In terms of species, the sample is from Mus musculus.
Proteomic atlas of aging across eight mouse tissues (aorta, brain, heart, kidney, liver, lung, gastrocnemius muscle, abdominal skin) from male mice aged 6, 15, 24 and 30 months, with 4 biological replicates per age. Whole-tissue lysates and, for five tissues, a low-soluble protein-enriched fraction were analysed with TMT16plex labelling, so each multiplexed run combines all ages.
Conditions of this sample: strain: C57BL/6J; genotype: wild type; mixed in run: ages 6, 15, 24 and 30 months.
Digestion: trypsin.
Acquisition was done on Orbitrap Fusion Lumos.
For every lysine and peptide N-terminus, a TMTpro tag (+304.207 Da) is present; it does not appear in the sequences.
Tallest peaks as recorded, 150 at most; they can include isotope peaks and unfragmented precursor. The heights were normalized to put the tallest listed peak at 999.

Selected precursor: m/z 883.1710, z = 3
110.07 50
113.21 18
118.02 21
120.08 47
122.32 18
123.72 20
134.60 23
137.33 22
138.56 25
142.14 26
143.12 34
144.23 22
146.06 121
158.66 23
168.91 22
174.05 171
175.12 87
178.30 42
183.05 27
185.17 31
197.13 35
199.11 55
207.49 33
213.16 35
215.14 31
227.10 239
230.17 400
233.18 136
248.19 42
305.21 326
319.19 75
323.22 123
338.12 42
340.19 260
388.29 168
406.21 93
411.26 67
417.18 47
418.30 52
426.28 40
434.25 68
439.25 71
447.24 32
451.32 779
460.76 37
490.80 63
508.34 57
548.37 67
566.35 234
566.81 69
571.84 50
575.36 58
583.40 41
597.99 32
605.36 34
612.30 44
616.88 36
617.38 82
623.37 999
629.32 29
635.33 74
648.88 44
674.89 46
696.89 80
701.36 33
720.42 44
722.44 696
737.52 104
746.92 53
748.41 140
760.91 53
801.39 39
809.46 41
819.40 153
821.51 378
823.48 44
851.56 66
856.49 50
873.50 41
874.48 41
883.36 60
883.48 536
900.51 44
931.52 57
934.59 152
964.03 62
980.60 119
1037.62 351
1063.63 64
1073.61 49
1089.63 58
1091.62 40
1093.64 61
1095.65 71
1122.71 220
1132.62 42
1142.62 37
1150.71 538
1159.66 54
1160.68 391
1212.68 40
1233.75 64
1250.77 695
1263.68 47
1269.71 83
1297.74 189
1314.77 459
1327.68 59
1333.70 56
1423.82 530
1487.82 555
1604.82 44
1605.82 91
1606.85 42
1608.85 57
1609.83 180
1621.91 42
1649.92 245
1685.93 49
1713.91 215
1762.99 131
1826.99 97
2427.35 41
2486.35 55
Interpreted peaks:
451.32 y1+ +K
566.35 y2+ +D
623.37 y3+ +G
722.44 y4+ +V
821.51 y5+ +V
411.26 y5++
934.59 y6+ +L
1063.63 y7+ +E
1160.68 y8+ +P
737.52 b1+ +K
851.56 b2+ +N
426.28 b2++
980.60 b3+ +E
490.80 b3++
1037.62 b4+ +G
1150.71 b5+ +L
1297.74 b6+ +M(ox)
1487.82 b7+ +W(kyn)
1713.91 b9+ +PE
1826.99 b10+ +L
571.84 y8-H2O++
1233.75 b6-CH4SO+
1423.82 b7-CH4SO+
1649.92 b9-CH4SO+
1762.99 b10-CH4SO+
1122.71 a5+
185.17 int. LV-CO
199.11 int. PE-CO
213.16 int. LV
227.10 int. PE
338.12 int. M(ox)W(kyn)
340.19 int. PEL
417.18 int. W(kyn)PE
439.25 int. PELV
305.21 intact tag
Interpretation: KNEGLM(ox)W(kyn)PELVVGDK
Conf.: fairly high
Not ruled out: n/a
Calculated monoisotopic mass: 2646.4873 Da
Precursor error: +1.5 ppm
Protein's organism: Mus musculus
Observed mass: 2646.491 Da